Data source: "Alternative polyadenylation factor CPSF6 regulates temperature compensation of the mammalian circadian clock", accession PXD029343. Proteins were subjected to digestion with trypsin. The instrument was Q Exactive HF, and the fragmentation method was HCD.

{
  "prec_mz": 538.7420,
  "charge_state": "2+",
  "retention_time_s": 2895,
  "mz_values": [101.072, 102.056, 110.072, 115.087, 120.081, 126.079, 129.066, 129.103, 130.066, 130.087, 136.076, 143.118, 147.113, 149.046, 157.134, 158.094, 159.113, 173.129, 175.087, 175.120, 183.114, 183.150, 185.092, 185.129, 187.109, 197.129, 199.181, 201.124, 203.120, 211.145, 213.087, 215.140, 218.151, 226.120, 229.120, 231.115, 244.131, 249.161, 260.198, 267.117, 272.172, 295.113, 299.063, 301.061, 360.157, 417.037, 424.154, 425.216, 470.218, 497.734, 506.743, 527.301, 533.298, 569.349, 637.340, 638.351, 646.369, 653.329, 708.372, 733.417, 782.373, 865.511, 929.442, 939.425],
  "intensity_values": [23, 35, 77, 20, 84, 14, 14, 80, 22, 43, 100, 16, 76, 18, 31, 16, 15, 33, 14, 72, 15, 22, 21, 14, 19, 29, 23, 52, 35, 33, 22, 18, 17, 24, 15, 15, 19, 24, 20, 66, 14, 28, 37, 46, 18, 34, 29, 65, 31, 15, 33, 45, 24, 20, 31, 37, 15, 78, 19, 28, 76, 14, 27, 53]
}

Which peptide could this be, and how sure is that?
M[Oxidation]FEIDYSR - 99%

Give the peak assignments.
102.056 -> Imm-E, 120.081 -> Imm-F, 136.076 -> Imm-Y, 158.094 -> y1-NH3, 175.120 -> y1, 231.115 -> b2-CH4SO, 267.117 -> a2, 295.113 -> b2, 360.157 -> b3-CH4SO, 424.154 -> b3, 425.216 -> y3, 506.743 -> p-CH4SO²⁺, 653.329 -> y5, 782.373 -> y6, 929.442 -> y7

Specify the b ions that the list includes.
b2 and b3.

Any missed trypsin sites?
None.

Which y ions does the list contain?
y1, y3, y5, y6 and y7.